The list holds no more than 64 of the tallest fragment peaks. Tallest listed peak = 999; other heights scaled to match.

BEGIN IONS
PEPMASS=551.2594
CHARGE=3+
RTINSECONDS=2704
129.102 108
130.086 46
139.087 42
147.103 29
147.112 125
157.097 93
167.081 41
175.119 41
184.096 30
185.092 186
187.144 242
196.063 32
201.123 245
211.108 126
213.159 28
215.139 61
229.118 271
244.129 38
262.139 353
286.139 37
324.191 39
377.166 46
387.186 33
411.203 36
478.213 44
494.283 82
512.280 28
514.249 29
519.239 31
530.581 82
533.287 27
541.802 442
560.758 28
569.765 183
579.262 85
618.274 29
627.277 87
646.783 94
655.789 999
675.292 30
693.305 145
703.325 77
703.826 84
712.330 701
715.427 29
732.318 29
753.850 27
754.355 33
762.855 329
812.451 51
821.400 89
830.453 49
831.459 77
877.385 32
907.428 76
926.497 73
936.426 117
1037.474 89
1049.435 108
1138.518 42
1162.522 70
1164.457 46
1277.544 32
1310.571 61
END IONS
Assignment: (+26)-TTIGDTTDKNTTDDK
Certainty: 0.80
Alternative assignments: something unlisted (0.20)
Peak annotations:
- 129.10: y1-H2O
- 130.09: y1-NH3
- 147.11: y1
- 187.14: int(TI-CO)
- 201.12: a2
- 211.11: b2-H2O
- 215.14: int(TI)
- 229.12: b2
- 244.13: y2-H2O
- 262.14: y2
- 286.14: int(IGD)
- 324.19: b3-H2O
- 377.17: y3
- 387.19: int(TIGD)
- 411.20: y7^2+
- 478.21: y4
- 514.25: b5
- 519.24: y9^2+
- 560.76: y10-H2O^2+
- 569.77: y10^2+
- 579.26: y5
- 618.27: y11-H2O^2+
- 627.28: y11^2+
- 646.78: y12-H2O^2+
- 655.79: y12^2+
- 675.29: y6-H2O
- 693.31: y6
- 703.33: y13-H2O^2+
- 703.83: y13-H2O^2+ M+1
- 712.33: y13^2+
- 753.85: y14-H2O^2+
- 754.36: y14-H2O^2+ M+1
- 762.86: y14^2+
- 821.40: y7
- 936.43: y8
- 1037.47: y9
- 1138.52: y10
- 1310.57: y12

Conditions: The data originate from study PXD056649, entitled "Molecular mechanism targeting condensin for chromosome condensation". The analysed material came from Saccharomyces cerevisiae. Recorded for this sample: material: recombinant Sgo1 (350-590) with Ycg1 (6-932, delta 499-555)-Brn1 (384-529); treatment: BS3 crosslinking; extract: gel band, trypsin digest. Digestion protease: trypsin. Measurements were performed with Orbitrap Fusion Lumos as the instrument.